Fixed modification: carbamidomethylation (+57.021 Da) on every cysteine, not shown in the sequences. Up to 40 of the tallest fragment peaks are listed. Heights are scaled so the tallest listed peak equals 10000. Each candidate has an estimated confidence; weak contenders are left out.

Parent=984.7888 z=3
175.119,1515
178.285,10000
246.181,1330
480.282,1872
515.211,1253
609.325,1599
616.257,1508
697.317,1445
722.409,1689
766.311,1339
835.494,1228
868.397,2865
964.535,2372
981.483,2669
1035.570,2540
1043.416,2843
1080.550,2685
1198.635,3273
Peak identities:
ion	m/z
y10	1198.635
y9	1035.570
y8	964.535
y4	480.282
y6	722.409
y5	609.325
b6	616.257
b7-H2O	697.317
y2	246.181
b5	515.211
y7	835.494
Assignment: DGENVTVSCAEGDTGYVYAELLEFSVK, probable
Molecular formula: C128H194N30O48S; Precursor mass error: +2.1 ppm; Share of listed intensity explained: 46%; Bond coverage: 10 of 26; From protein: Phosphoenolpyruvate synthase (ppsA, P23538); Position in protein: 446-472; Taxon: Escherichia coli

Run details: The analysed material came from Escherichia coli. The sample: run type: fraction series; strain: K12; material: affinity pull-down eluate from cell lysate; genotype: SPA-tagged nusG; treatment: anti-FLAG pull-down, bait NusG; extract: sulfo-SDA crosslinked tryptic peptides, peptide size exclusion fraction; fraction: SEC fraction 07. Proteolysis: trypsin. The instrument in this experiment was Orbitrap Fusion Lumos.